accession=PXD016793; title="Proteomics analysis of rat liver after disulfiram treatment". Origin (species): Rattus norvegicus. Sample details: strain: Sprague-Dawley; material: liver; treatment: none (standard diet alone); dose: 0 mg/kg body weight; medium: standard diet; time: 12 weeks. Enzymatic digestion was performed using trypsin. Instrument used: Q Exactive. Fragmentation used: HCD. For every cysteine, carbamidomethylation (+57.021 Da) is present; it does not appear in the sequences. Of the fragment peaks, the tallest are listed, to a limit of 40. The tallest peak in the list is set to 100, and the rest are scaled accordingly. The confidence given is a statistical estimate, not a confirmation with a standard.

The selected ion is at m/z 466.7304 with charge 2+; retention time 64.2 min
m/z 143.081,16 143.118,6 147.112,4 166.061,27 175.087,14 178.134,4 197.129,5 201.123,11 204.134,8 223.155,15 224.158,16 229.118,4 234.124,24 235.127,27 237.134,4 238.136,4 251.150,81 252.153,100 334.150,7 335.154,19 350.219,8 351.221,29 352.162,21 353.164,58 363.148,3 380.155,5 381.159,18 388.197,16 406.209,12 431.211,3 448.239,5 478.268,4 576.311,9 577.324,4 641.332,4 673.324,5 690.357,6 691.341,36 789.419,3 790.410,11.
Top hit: GSFYLM(+15.99)AK
Confidence: probable
Modified residues: oxidation on M6 | Molecular formula: C43H65N9O12S | Share of listed intensity explained: 3% | Cleavages seen: 3 of 7 | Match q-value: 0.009 | Measured neutral mass: 931.446 Da | Order not shown by the fragments: G1-F3, L5-A7
Assigned peaks:
- 147.11: y1
- 478.27: y4
- 641.33: y5
- 201.12: y2-NH3